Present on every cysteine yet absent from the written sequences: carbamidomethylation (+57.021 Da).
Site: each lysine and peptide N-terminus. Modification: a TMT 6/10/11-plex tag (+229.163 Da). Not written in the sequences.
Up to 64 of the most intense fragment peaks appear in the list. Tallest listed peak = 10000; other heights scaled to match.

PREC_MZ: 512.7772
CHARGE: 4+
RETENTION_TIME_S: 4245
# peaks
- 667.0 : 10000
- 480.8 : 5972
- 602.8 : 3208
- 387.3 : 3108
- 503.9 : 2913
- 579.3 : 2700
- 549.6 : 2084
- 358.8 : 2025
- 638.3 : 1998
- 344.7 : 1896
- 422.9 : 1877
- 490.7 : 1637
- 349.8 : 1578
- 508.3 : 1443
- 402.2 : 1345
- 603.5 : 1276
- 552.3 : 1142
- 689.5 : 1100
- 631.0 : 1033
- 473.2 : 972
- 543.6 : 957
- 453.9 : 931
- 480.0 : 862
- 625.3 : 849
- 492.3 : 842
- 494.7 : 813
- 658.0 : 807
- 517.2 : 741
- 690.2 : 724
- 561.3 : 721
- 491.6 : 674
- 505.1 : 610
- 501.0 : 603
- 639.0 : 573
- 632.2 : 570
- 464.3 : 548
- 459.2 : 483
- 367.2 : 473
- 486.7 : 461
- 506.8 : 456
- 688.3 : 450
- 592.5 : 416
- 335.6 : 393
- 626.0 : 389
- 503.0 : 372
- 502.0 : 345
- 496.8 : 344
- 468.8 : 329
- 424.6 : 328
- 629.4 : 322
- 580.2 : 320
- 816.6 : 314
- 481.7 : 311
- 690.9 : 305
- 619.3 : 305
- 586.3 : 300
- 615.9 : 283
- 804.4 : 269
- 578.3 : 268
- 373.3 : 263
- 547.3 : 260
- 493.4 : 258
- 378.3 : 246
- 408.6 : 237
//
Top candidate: YVSHGATGKGN[Deamidated]DQVR (0.90)
Modified residues: deamidation on N11
Formula: C82[13C]8H144N24[15N]2O28
Precursor error: -2.7 ppm
Backbone bonds with an ion: 9 of 14
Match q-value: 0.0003
Protein: Argininosuccinate synthase (Ass1, P09034)
Residues: 113-127
Neutral mass: 2047.080 Da
Fragment ions:
349.8,y7³⁺ or b4-H2O²⁺
358.8,b4²⁺
387.3,b5²⁺
402.2,y3
422.9,b6²⁺
473.2,b7²⁺ or b10³⁺
490.7,y12³⁺
492.3,b2
493.4,b2 iso1
508.3,precursor-H2O⁴⁺
517.2,y4
552.3,y8²⁺
579.3,b3
580.2,b3 iso1
602.8,y9²⁺
638.3,y10²⁺
667.0,y11²⁺
689.5,y6

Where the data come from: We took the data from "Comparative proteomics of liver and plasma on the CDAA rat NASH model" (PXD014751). The sample material stems from Rattus norvegicus. Proteolysis was carried out with trypsin. Acquisition: CID on Orbitrap Fusion Lumos. Expect fragment mass errors of up to 0.5 m/z.